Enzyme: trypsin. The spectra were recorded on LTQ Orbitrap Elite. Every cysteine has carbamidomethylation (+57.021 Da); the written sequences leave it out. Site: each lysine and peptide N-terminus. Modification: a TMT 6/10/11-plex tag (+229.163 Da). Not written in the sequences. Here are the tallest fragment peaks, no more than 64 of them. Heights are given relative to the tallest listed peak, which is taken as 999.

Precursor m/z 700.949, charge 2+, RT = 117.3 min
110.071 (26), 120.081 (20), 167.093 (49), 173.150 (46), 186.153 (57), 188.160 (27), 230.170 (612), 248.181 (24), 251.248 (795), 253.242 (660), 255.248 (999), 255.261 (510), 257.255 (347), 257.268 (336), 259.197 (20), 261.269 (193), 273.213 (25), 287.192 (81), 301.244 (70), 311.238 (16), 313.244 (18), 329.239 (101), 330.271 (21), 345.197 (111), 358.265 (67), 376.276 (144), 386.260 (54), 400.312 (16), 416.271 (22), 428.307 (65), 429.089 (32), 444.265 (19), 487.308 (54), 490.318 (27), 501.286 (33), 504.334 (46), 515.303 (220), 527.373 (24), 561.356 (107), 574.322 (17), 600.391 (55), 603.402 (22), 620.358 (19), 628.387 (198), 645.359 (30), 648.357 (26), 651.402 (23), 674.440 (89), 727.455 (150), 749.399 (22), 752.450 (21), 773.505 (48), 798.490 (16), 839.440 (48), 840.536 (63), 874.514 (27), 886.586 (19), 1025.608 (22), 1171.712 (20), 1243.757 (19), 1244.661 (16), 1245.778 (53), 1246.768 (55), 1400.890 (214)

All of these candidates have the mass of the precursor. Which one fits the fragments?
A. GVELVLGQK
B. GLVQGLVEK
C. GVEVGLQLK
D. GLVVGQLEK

Choice A, GVELVLGQK. Totals of matched b and y ions: 12 for A, 3 for B, 6 for C and 3 for D.

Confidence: almost certain
Interpreted peaks: 230.170 intact tag, 259.197 a1, 287.192 b1, 358.265 a2, 376.276 y1, 386.260 b2, 487.308 a3, 504.334 y2, 515.303 b3, 561.356 y3, 600.391 a4, 628.387 b4, 674.440 y4, 727.455 b5, 773.505 y5, 840.536 b6, 886.586 y6, 1400.890 precursor
Another precursor seems to contribute: DVGFTFQK, charge 2, m/z 700.40; its peaks: 444.265 b2, 501.286 b3, 648.357 b4, 651.402 y3, 749.399 b5, 752.450 y4